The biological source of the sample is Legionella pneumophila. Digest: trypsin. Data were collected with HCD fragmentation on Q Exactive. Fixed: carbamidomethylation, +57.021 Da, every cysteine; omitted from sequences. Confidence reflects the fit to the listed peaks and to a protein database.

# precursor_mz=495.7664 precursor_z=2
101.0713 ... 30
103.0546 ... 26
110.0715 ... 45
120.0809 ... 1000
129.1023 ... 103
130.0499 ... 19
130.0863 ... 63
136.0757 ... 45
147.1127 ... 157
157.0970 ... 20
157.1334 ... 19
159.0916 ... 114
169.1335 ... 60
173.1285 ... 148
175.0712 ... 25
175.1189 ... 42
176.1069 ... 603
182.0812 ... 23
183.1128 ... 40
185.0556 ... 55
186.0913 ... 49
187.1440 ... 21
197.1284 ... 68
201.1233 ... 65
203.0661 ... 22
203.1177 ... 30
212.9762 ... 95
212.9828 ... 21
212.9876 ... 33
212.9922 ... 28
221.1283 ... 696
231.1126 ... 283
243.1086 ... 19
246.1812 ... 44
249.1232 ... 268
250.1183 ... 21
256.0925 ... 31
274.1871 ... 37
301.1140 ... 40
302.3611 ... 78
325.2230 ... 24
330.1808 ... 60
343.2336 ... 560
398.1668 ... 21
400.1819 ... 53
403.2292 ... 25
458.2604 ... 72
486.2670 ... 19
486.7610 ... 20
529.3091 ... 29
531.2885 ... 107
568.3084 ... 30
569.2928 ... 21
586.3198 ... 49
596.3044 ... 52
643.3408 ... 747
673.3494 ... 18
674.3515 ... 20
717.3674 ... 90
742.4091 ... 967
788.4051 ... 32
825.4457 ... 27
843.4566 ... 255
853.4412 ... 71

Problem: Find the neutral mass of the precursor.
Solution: With 1.00728 as the proton mass, (m/z − 1.00728) × 2 = 989.518 Da.

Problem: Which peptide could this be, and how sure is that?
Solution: FTVGQDPVK
How sure: 99%
Other contenders: n/a

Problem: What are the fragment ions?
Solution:
- 147.11: y(1) +K
- 246.18: y(2) +V
- 343.23: y(3) +P
- 458.26: y(4) +D
- 586.32: y(5) +Q
- 643.34: y(6) +G
- 742.41: y(7) +V
- 843.46: y(8) +T
- 249.12: b(2) +FT
- 129.10: y(1)-H2O
- 130.09: y(1)-NH3
- 325.22: y(3)-H2O
- 568.31: y(5)-H2O
- 569.29: y(5)-NH3
- 825.45: y(8)-H2O
- 231.11: b(2)-H2O
- 330.18: b(3)-H2O
- 221.13: a(2)
- 486.76: p-H2O++
- 157.10: int(VG)
- 169.13: int(PV-CO)
- 173.13: int(TV-CO)
- 183.11: int(TV-H2O)
- 197.13: int(PV)
- 201.12: int(TV)
- 301.11: int(GQD)
- 398.17: int(GQDP)
- 400.18: int(VGQD)
- 101.07: imm(Q)
- 120.08: imm(F)

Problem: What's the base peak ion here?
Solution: The annotation at m/z 120.0809 is imm(F), which stands for the immonium ion of phenylalanine.